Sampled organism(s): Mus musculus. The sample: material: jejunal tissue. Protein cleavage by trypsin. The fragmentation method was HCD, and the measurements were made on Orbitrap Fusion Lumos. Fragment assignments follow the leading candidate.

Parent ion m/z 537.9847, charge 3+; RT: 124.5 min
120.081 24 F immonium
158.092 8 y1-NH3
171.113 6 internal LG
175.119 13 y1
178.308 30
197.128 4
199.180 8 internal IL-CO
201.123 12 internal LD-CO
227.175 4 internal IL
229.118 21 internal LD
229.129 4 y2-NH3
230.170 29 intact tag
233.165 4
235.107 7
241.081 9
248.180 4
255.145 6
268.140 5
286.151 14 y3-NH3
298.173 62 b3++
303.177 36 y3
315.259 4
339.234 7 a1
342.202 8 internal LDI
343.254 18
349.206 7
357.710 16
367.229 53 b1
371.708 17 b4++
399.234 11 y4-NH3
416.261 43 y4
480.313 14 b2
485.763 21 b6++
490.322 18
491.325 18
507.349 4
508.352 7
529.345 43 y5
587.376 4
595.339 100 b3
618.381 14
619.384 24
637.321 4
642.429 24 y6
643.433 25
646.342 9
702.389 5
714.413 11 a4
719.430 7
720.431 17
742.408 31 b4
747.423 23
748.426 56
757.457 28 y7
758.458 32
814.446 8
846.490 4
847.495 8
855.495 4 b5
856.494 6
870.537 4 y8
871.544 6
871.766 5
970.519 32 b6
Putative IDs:
* [TMT6plex]-HLDFLDILLGAR (0.99)
PTMs: a TMT 6/10/11-plex tag on the N-terminus
Precursor mass error: -1.5 ppm
Explained intensity: 62%
Residues the ladder does not order: G10-A11